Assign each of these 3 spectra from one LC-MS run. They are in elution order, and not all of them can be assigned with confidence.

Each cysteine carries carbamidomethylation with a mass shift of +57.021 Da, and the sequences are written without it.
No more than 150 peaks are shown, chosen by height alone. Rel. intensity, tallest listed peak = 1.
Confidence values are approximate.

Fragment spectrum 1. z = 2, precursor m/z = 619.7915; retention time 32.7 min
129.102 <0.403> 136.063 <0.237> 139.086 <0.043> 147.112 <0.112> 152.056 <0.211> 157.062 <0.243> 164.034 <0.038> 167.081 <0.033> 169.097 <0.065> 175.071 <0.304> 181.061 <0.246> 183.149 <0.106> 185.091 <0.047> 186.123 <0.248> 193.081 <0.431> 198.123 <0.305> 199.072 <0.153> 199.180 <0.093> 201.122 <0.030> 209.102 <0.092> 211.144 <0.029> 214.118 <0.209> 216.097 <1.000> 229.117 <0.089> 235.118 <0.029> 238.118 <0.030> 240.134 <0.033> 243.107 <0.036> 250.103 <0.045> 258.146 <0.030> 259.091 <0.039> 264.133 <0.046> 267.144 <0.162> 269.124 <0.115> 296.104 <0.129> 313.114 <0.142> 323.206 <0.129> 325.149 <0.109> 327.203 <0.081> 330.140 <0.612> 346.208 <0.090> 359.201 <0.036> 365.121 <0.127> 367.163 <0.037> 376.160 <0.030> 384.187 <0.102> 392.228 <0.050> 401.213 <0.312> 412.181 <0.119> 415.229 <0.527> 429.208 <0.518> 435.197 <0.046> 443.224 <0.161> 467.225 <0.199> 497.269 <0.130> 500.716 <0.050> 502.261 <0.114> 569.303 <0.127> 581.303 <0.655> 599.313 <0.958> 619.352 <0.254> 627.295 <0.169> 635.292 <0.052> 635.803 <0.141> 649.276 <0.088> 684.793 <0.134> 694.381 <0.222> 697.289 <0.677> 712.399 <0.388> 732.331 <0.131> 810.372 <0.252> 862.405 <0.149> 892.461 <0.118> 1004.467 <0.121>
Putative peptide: SQNVIPSS[Phospho]AQK
Assignment confidence: strong
Other contenders: SQNVIPS[Phospho]SAQK [very weak]
The peaks do not settle the modification site.
Elemental formula: C48H84N15O21P; Explained intensity: 52%; Source protein: Centromere protein C (CENPC, Q03188); Species: Homo sapiens; Precursor neutral mass: 1237.568 Da; Peptide ends: one end was not made by the enzyme
Interpreted peaks (best match): y1-H2O+ 129.10, y1+ 147.11, int. PS-H2O 167.08, int. IP-CO 183.15, int. PS 185.09, int. NV-CO 186.12, b2-NH3+ 199.07, int. IP 211.14, int. NV 214.12, b2+ 216.10, int. QN 243.11, y2-NH3+ 258.15, b3-NH3+ 313.11, int. NVI 327.20, b3+ 330.14, y3+ 346.21, a4+ 401.21, b4-NH3+ 412.18, y4-H3PO4+ 415.23, b4+ 429.21, y5-H3PO4+ 502.26, y6-H3PO4+ 599.31, y6+ 697.29, y7-H3PO4+ 712.40, y7+ 810.37

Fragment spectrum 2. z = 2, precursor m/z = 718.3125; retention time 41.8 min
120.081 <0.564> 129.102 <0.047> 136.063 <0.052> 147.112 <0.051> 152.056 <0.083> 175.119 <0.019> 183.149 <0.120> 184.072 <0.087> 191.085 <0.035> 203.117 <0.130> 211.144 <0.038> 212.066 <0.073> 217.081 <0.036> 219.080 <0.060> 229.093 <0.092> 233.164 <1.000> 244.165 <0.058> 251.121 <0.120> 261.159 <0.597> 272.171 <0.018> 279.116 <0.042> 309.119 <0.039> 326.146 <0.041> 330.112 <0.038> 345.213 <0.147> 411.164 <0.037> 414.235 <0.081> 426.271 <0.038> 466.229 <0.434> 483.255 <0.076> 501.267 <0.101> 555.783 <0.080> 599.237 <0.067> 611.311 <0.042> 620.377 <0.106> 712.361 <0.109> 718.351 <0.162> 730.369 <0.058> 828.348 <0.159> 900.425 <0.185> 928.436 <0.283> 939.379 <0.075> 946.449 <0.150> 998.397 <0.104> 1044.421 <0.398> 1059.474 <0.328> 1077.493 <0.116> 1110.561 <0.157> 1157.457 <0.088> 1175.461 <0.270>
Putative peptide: IFMSETQSS[Phospho]PTK
Assignment confidence: strong
Other contenders: IFMSETQS[Phospho]SPTK [very weak]
The peaks do not settle the modification site.
Elemental formula: C58H95N14O24PS; Explained intensity: 58%; Source protein: E3 SUMO-protein ligase PIAS2 (PIAS2, O75928); Species: Homo sapiens; Precursor neutral mass: 1434.610 Da; Peptide ends: one end was not made by the enzyme
Interpreted peaks (best match): immonium F 120.08, y1-H2O+ 129.10, y1+ 147.11, int. MS-CO 191.09, int. SE 217.08, int. MS 219.08, a2+ 233.16, int. FM-CO 251.12, b2+ 261.16, int. FM 279.12, y3+ 345.21, y4-H3PO4+ 414.24, y5-H3PO4+ 501.27, y5+ 599.24, y7-H3PO4+ 730.37, y7+ 828.35, y8-H2O+ 939.38, y9-H3PO4+ 946.45, y9+ 1044.42, y10-H3PO4+ 1077.49, y10-H2O+ 1157.46, y10+ 1175.46

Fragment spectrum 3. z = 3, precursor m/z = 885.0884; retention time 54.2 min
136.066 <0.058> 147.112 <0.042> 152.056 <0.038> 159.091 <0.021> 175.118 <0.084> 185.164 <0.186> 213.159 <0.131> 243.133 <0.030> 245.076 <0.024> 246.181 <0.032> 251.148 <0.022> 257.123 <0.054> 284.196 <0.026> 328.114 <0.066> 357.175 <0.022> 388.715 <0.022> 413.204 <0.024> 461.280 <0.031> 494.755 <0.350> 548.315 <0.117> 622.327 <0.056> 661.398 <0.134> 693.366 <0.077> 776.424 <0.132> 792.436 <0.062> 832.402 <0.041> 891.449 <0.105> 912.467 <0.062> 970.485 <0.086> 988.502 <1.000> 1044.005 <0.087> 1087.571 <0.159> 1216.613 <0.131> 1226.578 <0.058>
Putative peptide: VLAGQWTGS[Phospho]TENLEVPDDISTGKR
Assignment confidence: weak
Other contenders: VLAGQWT[Phospho]GSTENLEVPDDISTGKR [very weak]; VLAGQWTGST[Phospho]ENLEVPDDISTGKR [very weak]
The peaks do not settle the modification site.
Source protein: Girdin (CCDC88A, Q3V6T2); Species: Homo sapiens; Precursor neutral mass: 2652.243 Da
Interpreted peaks (best match): immonium W 159.09, y1+ 175.12, a2+ 185.16, b2+ 213.16, int. LE 243.13, int. AGQ 257.12, b3+ 284.20, int. PDD 328.11, int. ENL 357.18, y7++ 388.72, y4+ 461.28, y9++ 494.76, y5+ 548.32, y6+ 661.40, y7+ 776.42, y8+ 891.45, y9-H2O+ 970.49, y9+ 988.50, y19-H3PO4++ 1044.01, y10+ 1087.57, y11+ 1216.61, b12-H3PO4+ 1226.58

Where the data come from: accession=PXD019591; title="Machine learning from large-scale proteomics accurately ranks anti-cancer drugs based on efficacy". Sample organism: Homo sapiens. Sample details: material: cancer cell line. Proteolysis: trypsin. MS/MS acquired on Q Exactive Plus.